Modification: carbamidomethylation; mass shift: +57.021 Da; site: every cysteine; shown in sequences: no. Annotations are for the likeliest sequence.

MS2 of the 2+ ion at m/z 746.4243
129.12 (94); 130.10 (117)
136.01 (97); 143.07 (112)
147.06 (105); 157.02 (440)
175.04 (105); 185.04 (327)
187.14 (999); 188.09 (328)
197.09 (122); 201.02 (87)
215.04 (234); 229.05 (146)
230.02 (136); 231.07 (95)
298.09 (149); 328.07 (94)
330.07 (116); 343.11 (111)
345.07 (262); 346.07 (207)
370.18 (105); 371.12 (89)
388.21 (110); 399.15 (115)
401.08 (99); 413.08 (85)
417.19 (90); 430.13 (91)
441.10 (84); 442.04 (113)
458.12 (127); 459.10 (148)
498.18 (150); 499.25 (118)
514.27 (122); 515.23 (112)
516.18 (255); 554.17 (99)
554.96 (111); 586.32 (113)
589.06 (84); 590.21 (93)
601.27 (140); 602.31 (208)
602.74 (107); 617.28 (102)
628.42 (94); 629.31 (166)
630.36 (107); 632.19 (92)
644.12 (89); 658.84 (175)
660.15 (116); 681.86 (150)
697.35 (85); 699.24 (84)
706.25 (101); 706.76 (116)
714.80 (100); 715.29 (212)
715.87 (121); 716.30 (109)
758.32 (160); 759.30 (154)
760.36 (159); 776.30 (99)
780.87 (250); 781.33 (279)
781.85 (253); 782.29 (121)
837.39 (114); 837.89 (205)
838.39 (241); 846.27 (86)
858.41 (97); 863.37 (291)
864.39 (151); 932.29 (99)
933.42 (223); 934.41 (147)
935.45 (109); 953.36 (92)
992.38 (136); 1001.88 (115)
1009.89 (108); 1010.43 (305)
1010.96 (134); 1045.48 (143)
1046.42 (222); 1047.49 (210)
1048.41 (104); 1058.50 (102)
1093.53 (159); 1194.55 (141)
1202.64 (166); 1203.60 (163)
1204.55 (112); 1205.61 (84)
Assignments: 147.06 -> y1 +K; 388.21 -> y3 +QI; 516.18 -> y4 +Q; 776.30 -> y6 +FL; 992.38 -> y8 +ES; 1093.53 -> y9 +T; 1194.55 -> y10 +T; 185.04 -> b2 +AI; 298.09 -> b3 +L; 399.15 -> b4 +T; 370.18 -> y3-H2O; 498.18 -> y4-H2O; 157.02 -> a2; 629.31 -> y5 or b6; 863.37 -> y7 or b8
Rank 1: AILTTESFLQQIK
Confidence: secure
Other candidates: -
PTMs: none
Intensity explained: 18%
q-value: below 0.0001
Protein match: AMP-dependent synthetase and ligase (Tery_3181, Q10ZL8)
Order not fixed by the main ion series: A1-I2, E6-S7, F8-L9, Q11-I12

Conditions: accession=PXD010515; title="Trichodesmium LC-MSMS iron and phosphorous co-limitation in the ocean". The biological material was derived from Trichodesmium erythraeum IMS101. Experimental condition: strain: IMS101. Digestion protease: trypsin. The spectra were recorded on Orbitrap Fusion. MS2 resolution: low (0.5 m/z tolerance).